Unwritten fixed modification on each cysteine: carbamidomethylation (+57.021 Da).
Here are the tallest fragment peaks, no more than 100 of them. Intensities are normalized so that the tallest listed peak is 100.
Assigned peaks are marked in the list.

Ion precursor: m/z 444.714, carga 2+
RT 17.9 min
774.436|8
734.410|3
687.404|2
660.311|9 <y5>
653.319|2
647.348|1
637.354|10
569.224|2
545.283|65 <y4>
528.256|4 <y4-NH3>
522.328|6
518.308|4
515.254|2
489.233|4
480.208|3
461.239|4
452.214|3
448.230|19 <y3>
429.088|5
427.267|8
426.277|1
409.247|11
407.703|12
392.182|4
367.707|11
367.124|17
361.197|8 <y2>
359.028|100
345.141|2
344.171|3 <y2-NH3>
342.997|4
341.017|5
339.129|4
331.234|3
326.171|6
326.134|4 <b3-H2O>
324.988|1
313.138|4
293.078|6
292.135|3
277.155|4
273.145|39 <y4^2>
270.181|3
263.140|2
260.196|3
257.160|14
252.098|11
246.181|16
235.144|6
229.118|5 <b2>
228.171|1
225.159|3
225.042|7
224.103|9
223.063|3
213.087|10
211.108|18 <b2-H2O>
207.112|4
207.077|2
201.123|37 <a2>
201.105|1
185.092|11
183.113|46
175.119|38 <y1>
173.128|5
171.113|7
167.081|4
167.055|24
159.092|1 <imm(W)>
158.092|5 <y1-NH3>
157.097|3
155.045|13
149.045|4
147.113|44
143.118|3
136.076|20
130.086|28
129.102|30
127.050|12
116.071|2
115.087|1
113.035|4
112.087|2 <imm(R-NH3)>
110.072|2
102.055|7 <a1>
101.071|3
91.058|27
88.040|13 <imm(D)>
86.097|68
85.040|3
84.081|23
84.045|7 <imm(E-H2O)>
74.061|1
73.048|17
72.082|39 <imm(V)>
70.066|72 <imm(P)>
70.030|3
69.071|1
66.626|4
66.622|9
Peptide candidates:
  EVDPSWR | 98%
PTMs: none
Elemental formula: C39H57N11O13
Monoisotopic mass: 887.4137 Da
Explained intensity: 34%
Observed mass: 887.413 Da
Order not fixed by the main ion series: E1-V2

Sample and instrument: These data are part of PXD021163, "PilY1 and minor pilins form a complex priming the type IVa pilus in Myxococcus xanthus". The sample originates from Myxococcus xanthus DK 1622. Recorded for this sample: strain: DK1622 derivative. Proteins were subjected to digestion with trypsin. Mass spectrometer: Q Exactive.